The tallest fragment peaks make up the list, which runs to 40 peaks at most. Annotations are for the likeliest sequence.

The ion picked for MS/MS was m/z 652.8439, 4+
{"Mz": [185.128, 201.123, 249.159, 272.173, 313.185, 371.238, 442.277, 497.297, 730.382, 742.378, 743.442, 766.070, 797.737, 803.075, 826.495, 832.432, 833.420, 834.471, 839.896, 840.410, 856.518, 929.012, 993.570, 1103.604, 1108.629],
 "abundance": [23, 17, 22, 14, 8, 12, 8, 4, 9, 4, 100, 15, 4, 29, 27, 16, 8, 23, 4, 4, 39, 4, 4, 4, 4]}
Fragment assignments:
  272.173 y2 +PR
  743.442 y7
  856.518 y8 +L
  993.570 y9 +H
  497.297 y9++
  742.378 y20+++
  766.070 y21+++ +A
  832.432 y23+++ +AQ
  185.128 b2 +IA
  313.185 b3 +Q
  201.123 int SI
Likeliest peptide: IAQASGNHYFADIINHLGTSIIPR
Confidence: 0.90
Molecular formula: C117H182N34O34; Error: -3.6 ppm; Cleavages seen: 8 of 23; Taxon: Pseudomonas putida; Neutral mass: 2607.346 Da; Stretches of unproven order: S5-N15, G18-I22, P23-R24

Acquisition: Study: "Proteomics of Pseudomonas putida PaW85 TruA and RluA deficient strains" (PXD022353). Species of origin: Pseudomonas putida KT2440. Sample details: strain: PaW85 (KT2440 isogenic); material: whole cells; genotype: rluA deletion; medium: M9 glucose + casamino acids; time: mid-log phase. Enzyme: trypsin. Which instrument? LTQ Orbitrap XL.